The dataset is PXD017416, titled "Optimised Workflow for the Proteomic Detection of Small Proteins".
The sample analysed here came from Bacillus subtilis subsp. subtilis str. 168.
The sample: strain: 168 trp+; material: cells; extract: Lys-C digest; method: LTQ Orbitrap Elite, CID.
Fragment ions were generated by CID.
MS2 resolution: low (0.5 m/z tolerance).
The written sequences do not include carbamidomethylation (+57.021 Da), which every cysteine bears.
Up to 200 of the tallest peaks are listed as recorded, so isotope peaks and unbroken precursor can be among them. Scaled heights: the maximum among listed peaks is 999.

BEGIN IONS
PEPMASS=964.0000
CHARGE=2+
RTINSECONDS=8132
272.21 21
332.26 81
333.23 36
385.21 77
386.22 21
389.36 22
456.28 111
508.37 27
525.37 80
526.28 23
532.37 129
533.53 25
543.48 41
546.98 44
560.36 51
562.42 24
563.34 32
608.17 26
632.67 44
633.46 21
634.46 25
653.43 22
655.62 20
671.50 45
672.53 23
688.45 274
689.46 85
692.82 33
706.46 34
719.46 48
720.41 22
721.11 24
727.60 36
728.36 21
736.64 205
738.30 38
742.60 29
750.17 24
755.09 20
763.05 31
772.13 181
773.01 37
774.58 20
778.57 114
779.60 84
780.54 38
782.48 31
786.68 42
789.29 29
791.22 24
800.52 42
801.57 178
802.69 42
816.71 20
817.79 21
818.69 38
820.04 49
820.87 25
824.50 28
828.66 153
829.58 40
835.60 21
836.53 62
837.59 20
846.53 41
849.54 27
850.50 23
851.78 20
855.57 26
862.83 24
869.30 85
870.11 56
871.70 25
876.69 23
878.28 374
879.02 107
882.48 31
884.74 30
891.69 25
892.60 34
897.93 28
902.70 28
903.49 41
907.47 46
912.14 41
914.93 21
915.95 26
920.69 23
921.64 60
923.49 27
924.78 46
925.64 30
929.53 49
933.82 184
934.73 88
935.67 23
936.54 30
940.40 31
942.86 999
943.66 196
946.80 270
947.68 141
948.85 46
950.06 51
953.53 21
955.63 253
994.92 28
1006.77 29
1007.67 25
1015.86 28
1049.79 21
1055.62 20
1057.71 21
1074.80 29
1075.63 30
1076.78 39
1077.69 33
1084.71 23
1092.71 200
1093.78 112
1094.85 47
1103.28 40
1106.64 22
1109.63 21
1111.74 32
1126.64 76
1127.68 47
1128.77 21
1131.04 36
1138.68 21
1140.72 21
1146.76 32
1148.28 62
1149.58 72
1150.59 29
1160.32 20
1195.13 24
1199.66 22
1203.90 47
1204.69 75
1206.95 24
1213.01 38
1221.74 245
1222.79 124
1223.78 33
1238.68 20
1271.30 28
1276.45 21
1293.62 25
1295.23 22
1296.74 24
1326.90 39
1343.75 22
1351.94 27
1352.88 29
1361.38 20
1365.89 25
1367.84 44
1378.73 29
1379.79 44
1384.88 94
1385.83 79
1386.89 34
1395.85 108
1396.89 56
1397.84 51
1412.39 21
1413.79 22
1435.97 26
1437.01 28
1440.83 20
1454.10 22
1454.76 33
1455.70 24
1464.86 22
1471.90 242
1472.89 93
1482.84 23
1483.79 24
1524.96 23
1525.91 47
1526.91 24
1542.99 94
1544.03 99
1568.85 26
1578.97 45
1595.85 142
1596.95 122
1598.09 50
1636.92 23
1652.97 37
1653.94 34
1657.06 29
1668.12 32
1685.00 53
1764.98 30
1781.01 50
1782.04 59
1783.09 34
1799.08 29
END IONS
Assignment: [Carbamyl]-EVLASYEQYLRSLGQK 0.90
Mods: carbamylation on the N-terminus | Calculated monoisotopic mass: 1925.9847 Da | Precursor mass error: +0.4 ppm | Matched intensity: 38% | Cleavages seen: 13 of 15 | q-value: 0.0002 | Protein's organism: Bacillus subtilis | Observed mass: 1925.985 Da | Residues the ladder does not order: Q8-Y9, L10-R11
Fragment assignments:
272.21: b2+
332.26: y3+
385.21: b3+
386.22: b3+ isotope
456.28: b4+
525.37: b5-H2O+
526.28: b5-H2O+ isotope
532.37: y5+
533.53: y5+ isotope
671.50: y6-NH3+
672.53: y6-NH3+ isotope
688.45: y6+ or b6-H2O+
706.46: b6+
736.64: y12++
772.13: y13++
801.57: y7+
802.69: y7+ isotope
828.66: y14++
878.28: y15++
1075.63: y9-NH3+
1092.71: y9+
1093.78: y9+ isotope
1126.64: b9+
1127.68: b9+ isotope
1204.69: y10-NH3+
1221.74: y10+
1222.79: y10+ isotope
1378.73: b11-NH3+
1384.88: y11+
1385.83: y11+ isotope
1395.85: b11+
1396.89: b11+ isotope
1464.86: b12-H2O+
1471.90: y12+
1472.89: y12+ isotope
1482.84: b12+
1483.79: b12+ isotope
1542.99: y13+
1544.03: y13+ isotope
1595.85: b13+
1596.95: b13+ isotope
1652.97: b14+
1653.94: b14+ isotope
1781.01: b15+
1782.04: b15+ isotope